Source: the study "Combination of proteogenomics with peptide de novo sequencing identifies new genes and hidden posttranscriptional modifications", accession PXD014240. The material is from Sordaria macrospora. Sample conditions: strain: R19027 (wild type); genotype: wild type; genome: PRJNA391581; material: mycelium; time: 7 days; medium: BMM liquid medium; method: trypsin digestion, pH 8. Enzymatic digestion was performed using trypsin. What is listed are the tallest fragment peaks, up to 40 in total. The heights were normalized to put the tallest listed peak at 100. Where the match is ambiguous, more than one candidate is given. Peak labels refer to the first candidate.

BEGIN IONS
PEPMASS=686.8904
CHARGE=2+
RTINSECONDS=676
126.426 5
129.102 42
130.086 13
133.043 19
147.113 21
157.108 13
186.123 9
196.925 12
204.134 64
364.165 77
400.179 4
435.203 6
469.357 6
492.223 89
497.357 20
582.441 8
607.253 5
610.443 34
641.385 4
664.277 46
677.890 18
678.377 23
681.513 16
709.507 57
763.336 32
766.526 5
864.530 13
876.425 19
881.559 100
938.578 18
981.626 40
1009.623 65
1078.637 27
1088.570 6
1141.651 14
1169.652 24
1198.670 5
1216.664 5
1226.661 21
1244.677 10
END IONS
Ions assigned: 147.113 y1, 204.134 y2, 364.165 y3, 435.203 y4, 492.223 y5, 607.253 y6, 664.277 y7, 763.336 y8, 876.425 y9, 1088.570 y11, 1216.664 y12, 497.357 b4, 610.443 b5, 709.507 b6, 766.526 b7, 881.559 b8, 938.578 b9, 1009.623 b10, 1169.652 b11, 1226.661 b12, 129.102 y1-18, 130.086 y1-17, 186.123 y2-18, 1198.670 y12-18, 864.530 b8-17, 582.441 a5, 681.513 a6, 981.626 a10, 1141.651 a11, 677.890 precursor-18^2, 678.377 precursor-17^2, 133.043 Imm-C(cam)
Interpretation: RKLVIVGDGAC(+57.02)GK
Chance of being right: 99%
Molecular formula: C58H105N19O17S
Monoisotopic mass: 1371.7657 Da
Intensity explained: 92%
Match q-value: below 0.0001
Protein: RHO1 protein (SMACR_06239, A0A8S8ZPP4)